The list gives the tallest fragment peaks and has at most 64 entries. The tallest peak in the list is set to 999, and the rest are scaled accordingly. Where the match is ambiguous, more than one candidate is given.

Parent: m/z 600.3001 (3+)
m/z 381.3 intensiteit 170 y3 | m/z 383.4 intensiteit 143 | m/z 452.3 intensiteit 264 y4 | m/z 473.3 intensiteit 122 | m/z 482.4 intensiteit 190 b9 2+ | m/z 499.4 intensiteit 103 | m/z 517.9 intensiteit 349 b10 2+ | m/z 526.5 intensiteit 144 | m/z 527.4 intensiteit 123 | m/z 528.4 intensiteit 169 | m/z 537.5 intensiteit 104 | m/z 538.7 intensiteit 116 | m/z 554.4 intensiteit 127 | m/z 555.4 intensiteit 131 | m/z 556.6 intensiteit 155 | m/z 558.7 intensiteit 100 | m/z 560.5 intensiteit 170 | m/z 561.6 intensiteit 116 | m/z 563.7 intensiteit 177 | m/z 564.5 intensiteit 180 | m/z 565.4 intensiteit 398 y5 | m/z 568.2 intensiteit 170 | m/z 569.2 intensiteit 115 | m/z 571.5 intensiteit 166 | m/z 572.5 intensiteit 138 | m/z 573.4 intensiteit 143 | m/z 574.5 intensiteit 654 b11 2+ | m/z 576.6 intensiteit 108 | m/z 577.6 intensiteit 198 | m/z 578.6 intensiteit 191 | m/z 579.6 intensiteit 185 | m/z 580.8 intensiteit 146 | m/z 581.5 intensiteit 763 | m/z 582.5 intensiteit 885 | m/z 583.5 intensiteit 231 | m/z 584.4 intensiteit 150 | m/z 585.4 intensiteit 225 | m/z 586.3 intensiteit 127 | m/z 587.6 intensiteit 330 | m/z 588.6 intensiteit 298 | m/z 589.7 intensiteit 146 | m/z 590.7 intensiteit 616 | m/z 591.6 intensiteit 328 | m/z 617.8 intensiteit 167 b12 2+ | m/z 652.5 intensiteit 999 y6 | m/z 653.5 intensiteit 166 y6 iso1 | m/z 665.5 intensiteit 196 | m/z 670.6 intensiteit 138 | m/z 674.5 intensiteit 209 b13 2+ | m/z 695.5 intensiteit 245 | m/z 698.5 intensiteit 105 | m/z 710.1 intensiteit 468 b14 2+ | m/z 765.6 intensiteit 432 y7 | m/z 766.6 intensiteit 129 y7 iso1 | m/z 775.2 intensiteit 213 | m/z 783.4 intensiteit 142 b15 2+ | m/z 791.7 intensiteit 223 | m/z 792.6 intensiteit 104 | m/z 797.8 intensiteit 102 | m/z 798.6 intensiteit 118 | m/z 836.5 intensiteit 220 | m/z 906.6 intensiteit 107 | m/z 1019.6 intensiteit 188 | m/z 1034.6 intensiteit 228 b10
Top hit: KYSGPEDDAAISLAFSK [0.99]
PTMs: none
Monoisotopic mass: 1797.8785 Da
Mass error: -0.0 ppm
Bond coverage: 7 of 16
Protein: DNA topoisomerase 2-alpha (TOP2A, P11388)
Location: 639-655
Measured neutral mass: 1797.878 Da
Termini: one end was not made by the enzyme
Residues the ladder does not order: K1-A9, S16-K17

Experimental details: The sample comes from Homo sapiens. Recorded for this sample: strain: HEK293T; material: cells; treatment: bait: MALAT1-targeting guide RNA; method: CARPID proximity labelling, LC-MS/MS. Proteolysis: trypsin. Fragment masses are of low resolution, good to about 0.5 m/z.